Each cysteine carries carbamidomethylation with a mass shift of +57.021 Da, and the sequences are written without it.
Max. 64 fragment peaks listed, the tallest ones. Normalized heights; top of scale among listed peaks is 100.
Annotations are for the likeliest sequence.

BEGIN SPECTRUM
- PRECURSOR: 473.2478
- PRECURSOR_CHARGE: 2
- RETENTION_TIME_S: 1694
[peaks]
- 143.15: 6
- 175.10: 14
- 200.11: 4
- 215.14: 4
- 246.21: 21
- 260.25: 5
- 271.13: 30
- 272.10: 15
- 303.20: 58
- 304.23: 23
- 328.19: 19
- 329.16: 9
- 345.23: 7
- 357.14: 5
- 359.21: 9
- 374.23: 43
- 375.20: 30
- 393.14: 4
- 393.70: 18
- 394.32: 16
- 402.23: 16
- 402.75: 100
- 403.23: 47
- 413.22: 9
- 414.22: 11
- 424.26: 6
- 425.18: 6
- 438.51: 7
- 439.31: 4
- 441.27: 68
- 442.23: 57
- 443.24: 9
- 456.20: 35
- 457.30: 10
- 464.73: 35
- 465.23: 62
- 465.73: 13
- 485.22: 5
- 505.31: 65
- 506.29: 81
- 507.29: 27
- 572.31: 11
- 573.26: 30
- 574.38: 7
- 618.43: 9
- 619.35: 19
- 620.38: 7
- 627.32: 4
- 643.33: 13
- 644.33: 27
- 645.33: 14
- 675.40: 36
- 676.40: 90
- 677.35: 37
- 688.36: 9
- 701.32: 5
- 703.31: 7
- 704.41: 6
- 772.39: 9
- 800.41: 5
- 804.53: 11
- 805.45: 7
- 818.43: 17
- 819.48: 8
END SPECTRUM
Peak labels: b5 (441.27); y5 (505.31); p-NH3²⁺ (465.23); y3 (303.20); y4 (374.23); y7 (675.40); p-H2O²⁺ (464.73); b3 (271.13); y2 (246.21); b4 (328.19); y8²⁺ (402.23); y1 (175.10); b7 (643.33); b6 (572.31); y6 (618.43); a5 (413.22); b5-NH3 (424.26); b2 (143.15); y4-NH3 (357.14)
Interpretation: AAQGIMAGAR, 99%
Modifications: none
Monoisotopic mass: 944.4862 Da
Error: -5.4 ppm
Explained intensity: 38%
Bond coverage: 8 of 9
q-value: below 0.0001
From protein: Protein kinase domain-containing protein (AB1Y20_015708, A0AB34K279)
Protein's organism: Prymnesium parvum
Neutral mass: 944.481 Da
Order not shown by the fragments: none

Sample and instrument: The sample is from Prymnesium parvum. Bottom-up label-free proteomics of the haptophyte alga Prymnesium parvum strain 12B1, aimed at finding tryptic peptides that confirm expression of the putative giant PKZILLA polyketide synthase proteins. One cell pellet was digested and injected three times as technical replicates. Sample details: strain: 12B1; material: lyophilized cell pellet; extract: tryptic peptides (urea/SDS lysate). The protease here was trypsin. The peptide ions were fragmented by CID; the mass spectrometer was Orbitrap Fusion. Fragment tolerance: 0.5 m/z.